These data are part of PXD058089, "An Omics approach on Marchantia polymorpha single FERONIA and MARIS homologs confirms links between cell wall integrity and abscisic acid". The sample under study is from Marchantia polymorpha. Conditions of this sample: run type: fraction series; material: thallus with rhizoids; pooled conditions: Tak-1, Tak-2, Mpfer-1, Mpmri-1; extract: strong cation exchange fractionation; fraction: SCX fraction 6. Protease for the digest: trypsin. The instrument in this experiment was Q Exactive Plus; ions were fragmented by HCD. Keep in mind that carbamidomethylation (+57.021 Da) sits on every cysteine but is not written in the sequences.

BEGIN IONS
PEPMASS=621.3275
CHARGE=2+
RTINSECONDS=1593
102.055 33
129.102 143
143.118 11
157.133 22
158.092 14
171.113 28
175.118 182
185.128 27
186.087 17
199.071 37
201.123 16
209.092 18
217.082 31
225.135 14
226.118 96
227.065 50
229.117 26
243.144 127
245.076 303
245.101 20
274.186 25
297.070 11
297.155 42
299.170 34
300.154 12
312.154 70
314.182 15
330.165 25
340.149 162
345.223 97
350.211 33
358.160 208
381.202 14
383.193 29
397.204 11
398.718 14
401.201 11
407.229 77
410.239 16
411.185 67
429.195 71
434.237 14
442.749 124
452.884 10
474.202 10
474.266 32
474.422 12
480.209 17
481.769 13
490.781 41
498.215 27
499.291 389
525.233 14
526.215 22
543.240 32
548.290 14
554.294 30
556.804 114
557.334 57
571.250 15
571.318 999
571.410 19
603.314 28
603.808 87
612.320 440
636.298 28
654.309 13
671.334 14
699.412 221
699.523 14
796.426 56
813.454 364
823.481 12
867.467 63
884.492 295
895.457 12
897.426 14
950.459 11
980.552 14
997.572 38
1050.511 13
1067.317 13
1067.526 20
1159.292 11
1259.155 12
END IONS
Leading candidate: EDLANKPEAVR (99%)
Mods: none; Formula: C52H88N16O19; Monoisotopic mass: 1240.6412 Da; Mass error: -0.6 ppm; Cleavages seen: 10 of 10; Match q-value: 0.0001; Protein: Elongation factor Ts, mitochondrial (EFTS, A0A176WAV9); Residues: 1368-1378; Observed mass: 1240.640 Da
Matched peaks:
| m/z | ion |
|---|---|
| 102.055 | a1 |
| 143.118 | int(AV-CO) |
| 157.133 | int(LA-CO) |
| 158.092 | y1-NH3 |
| 171.113 | int(AV) |
| 175.118 | y1 |
| 185.128 | int(LA) |
| 186.087 | int(AN) |
| 201.123 | int(DL-CO) |
| 217.082 | a2 |
| 227.065 | b2-H2O |
| 229.117 | int(DL) |
| 243.144 | int(NK) |
| 245.076 | b2 |
| 274.186 | y2 |
| 299.170 | int(LAN) |
| 300.154 | int(DLA) |
| 314.182 | int(ANK) |
| 330.165 | a3 |
| 340.149 | b3-H2O |
| 345.223 | y3 |
| 350.211 | y6++ |
| 358.160 | b3 |
| 397.204 | int(PEAV) |
| 398.718 | y7-NH3++ |
| 401.201 | a4 |
| 407.229 | y7++ |
| 411.185 | b4-H2O |
| 429.195 | b4 |
| 434.237 | y8-NH3++ |
| 442.749 | y8++ |
| 474.266 | y4 |
| 490.781 | y9-NH3++ |
| 499.291 | y9++ |
| 525.233 | b5-H2O |
| 526.215 | b5-NH3 |
| 543.240 | b5 |
| 548.290 | y10-NH3++ |
| 554.294 | y5-NH3 |
| 556.804 | y10++ |
| 571.318 | y5 |
| 612.320 | parent-H2O++ |
| 654.309 | b6-NH3 |
| 671.334 | b6 |
| 699.412 | y6 |
| 796.426 | y7-NH3 |
| 813.454 | y7 |
| 867.467 | y8-NH3 |
| 884.492 | y8 |
| 897.426 | b8 |
| 950.459 | b9-H2O |
| 980.552 | y9-NH3 |
| 997.572 | y9 |
| 1050.511 | b10-NH3 |
| 1067.526 | b10 |